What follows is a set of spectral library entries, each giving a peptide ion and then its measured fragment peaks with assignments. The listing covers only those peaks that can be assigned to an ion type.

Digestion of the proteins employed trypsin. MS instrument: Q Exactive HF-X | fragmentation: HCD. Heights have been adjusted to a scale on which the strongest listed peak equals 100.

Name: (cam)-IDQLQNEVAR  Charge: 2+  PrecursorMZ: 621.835
101.073 5 Q immonium
102.056 4 E immonium
112.088 2 R-NH3 immonium
143.120 100 a1
157.111 2 y1-H2O
158.094 4 y1-NH3
171.115 3 b1
175.121 26 y1
246.159 7 y2
258.148 14 a2
286.143 26 b2
345.229 7 y3
414.204 23 b3
470.260 5 y8-H2O^2
474.271 4 y4
527.287 4 b4
588.318 17 y5
698.369 3 y6-H2O
699.350 5 y6-NH3
716.377 31 y6
829.462 27 y7
957.523 28 y8
1072.552 35 y9
How sure: probable, 85%

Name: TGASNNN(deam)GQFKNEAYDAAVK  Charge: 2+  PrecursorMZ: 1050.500
129.104 25 y1-H2O
130.088 14 y1-NH3
136.077 7 Y immonium
147.115 33 y1
159.078 14 b2
228.174 6 y2-H2O
230.117 14 b3
244.096 7 internal NE
246.184 47 y2
317.151 7 b4
317.223 36 y3
350.138 6 internal AYD
388.261 81 y4
413.184 7 b5-H2O
421.179 7 internal AYDA
503.288 35 y5
527.228 7 b6-H2O
528.211 15 b6-NH3
545.243 18 b6
642.253 6 b7-H2O
643.238 16 b7-NH3
660.267 51 b7
666.354 25 y6
683.833 9 y12-NH3^2
717.293 6 b8
720.867 19 y13^2
737.393 22 y7
790.853 6 b15-NH3^2
835.401 10 y15^2
835.906 13 y15^2 iso1
845.356 9 b9
856.867 6 b16^2
857.373 10 b16^2 iso1
866.433 13 y8
883.885 19 b17-NH3^2
918.891 6 b18-H2O^2
919.405 17 b18-NH3^2
927.915 20 b18^2
935.949 18 y17^2
936.447 22 y17^2 iso1
963.457 8 y9-NH3
971.454 13 y18^2
975.403 8 b10-NH3
980.480 33 y9
1041.494 33 precursor-H2O^2
1041.991 100 precursor-NH3^2
1108.568 16 y10
1255.641 16 y11
1363.615 6 b13
1364.626 7 b13 iso1
1440.729 48 y13
1555.751 21 y14
1669.818 6 y15
1712.733 13 b16
How sure: secure, 99%

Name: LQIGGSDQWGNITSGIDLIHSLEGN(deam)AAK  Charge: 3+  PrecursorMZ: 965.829
101.073 7 Q immonium
129.104 10 y1-H2O
147.115 12 y1
201.127 7 y2-NH3
214.158 7 a2
218.153 9 y2
225.126 17 b2-NH3
228.137 11 internal IGG
242.153 100 b2
244.095 10 internal GN(deam)A
289.192 17 y3
299.176 6 internal QIG
355.240 11 b3
461.242 8 y5
464.239 6 y9^2
763.412 7 y15^2
790.408 10 y8
813.934 13 y16^2
870.476 8 y17^2
885.456 15 y26^3
927.475 25 y9
956.010 27 y19^2
1040.542 8 y10
1049.049 18 y20^2
1104.563 8 y21-NH3^2
1153.630 7 y11
1170.604 6 y22^2
1242.623 8 y24^2
1262.604 7 y25-NH3^2
1268.665 6 y12
1269.653 7 b12
1271.139 24 y25^2
1327.675 21 y26^2
1525.797 8 y15
1626.844 9 y16
How sure: secure, 98%

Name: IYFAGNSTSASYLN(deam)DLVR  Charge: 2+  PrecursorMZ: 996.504
120.082 26 F immonium
136.077 30 Y immonium
175.121 38 y1
191.121 6 internal FA-CO
219.115 10 internal FA
243.110 4 internal AGN
249.163 66 a2
274.191 6 y2
276.138 7 internal FAG
277.158 100 b2
283.148 8 internal YF-CO
311.140 10 internal YF
330.143 5 internal AGNS
382.179 11 internal YFA
387.276 29 y3
390.181 10 internal FAGN
424.228 47 b3
439.201 5 internal YFAG
495.265 8 b4
502.305 60 y4
617.333 62 y5
649.306 10 b6-NH3
666.329 5 b6
730.420 32 y6
736.344 5 b7-NH3
849.918 5 y16-NH3^2
893.484 23 y7
980.516 45 y8
1051.554 30 y9
1138.589 46 y10
1239.636 33 y11
1326.668 31 y12
1440.714 18 y13
1480.718 6 y14-NH3
1497.738 37 y14
1568.771 19 y15
1715.840 9 y16
How sure: secure, 99%